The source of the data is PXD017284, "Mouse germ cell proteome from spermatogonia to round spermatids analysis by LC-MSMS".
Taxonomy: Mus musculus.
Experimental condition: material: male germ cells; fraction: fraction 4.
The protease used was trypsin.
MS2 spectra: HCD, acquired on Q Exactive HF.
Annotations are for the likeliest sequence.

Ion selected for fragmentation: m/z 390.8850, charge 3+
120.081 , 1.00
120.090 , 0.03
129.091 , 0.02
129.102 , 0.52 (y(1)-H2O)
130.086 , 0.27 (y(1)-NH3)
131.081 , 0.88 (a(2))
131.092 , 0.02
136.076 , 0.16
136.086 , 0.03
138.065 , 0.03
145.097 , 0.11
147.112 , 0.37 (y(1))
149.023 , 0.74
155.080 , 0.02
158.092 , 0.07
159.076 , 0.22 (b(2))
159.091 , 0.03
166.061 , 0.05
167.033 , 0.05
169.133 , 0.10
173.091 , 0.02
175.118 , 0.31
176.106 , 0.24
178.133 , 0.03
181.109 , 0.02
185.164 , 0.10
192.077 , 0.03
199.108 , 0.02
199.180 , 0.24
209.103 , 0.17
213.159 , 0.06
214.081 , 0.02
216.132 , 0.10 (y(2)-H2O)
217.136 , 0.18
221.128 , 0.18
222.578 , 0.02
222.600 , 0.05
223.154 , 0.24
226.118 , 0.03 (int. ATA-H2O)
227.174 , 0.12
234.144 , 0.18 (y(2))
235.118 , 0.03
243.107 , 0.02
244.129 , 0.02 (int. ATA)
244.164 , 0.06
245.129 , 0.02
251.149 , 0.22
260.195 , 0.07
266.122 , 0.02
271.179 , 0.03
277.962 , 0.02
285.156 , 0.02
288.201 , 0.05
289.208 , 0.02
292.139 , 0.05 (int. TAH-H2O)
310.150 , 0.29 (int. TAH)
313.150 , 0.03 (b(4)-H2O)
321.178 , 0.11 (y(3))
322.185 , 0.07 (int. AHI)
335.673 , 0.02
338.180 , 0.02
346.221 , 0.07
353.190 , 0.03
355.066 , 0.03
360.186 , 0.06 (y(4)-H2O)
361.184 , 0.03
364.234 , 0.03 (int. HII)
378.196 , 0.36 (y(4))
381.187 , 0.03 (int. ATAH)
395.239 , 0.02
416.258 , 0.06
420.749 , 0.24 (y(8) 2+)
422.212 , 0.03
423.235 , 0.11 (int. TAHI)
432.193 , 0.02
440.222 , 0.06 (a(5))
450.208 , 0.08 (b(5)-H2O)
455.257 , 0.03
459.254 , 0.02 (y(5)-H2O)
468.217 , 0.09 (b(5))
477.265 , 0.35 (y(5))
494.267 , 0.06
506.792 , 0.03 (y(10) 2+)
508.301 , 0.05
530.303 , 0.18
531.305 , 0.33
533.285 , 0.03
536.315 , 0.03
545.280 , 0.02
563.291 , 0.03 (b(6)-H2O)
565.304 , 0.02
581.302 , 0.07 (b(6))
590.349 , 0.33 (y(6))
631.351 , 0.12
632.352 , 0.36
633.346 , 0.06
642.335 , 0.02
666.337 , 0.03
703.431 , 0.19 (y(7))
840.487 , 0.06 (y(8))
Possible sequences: {"SATAHIIVGSSK": 0.99}
Mods: none
Molecular formula: C50H87N15O17
Cleavages seen: 9 of 11
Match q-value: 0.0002
Source protein: Phosphatidylinositol-3-phosphate phosphatase MTMR7 (Mtmr7, Q9Z2C9)
Location: 170-181
Order not shown by the fragments: S1-A2, T3-A4